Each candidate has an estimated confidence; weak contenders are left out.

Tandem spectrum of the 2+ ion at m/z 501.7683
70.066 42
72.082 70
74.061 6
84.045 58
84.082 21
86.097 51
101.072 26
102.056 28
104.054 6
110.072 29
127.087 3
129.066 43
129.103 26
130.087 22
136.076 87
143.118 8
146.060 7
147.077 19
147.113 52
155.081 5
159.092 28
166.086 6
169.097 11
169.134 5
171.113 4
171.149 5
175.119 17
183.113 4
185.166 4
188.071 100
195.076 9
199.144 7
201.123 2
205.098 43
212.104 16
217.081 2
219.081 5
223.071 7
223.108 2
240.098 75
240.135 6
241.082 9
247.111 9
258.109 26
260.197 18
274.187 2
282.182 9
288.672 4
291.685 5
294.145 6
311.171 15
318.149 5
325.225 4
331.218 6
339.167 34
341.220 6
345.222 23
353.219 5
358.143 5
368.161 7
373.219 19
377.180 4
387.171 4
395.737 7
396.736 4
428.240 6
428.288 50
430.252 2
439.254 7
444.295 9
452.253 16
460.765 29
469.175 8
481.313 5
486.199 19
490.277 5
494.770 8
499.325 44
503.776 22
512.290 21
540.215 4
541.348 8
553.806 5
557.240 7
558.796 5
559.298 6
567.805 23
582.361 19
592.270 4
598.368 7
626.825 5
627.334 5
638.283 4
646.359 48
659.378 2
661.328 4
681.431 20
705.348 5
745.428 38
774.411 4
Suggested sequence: EQVM[Oxidation]APAIK - firm, 99%
Elemental formula: C43H75N11O14S
Calculated monoisotopic mass: 1001.5216 Da
Error: +0.5 ppm
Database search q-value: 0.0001
Source protein: Glutathione hydrolase proenzyme (ggt, A0A6L9JMZ4)
Location: 151-159
Organism: Photorhabdus laumondii
What each peak is: 70.066 = imm(P) | 72.082 = imm(V) | 84.045 = imm(E-18) | 84.082 = imm(K-17) | 86.097 = imm(L/I) | 101.072 = imm(Q) | 102.056 = a1 | 104.054 = imm(M) | 129.103 = y1-18 | 130.087 = y1-17 | 147.113 = y1 | 240.098 = b2-18 | 240.135 = int APA | 241.082 = b2-17 | 258.109 = b2 | 260.197 = y2 | 282.182 = int PAI | 318.149 = int VM[Oxidation]A | 339.167 = b3-18 | 341.220 = y7-64^2+ | 353.219 = int APAI | 373.219 = y7^2+ | 387.171 = int M[Oxidation]APA | 428.288 = y4 | 486.199 = b4-18 | 499.325 = y5 | 557.240 = b5-18 | 582.361 = y6-64 | 646.359 = y6 | 681.431 = y7-64 | 745.428 = y7

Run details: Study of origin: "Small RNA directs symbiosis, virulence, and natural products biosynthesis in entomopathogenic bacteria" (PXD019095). This sample is of Photorhabdus laumondii origin. Digest: trypsin. Recorded on Q Exactive.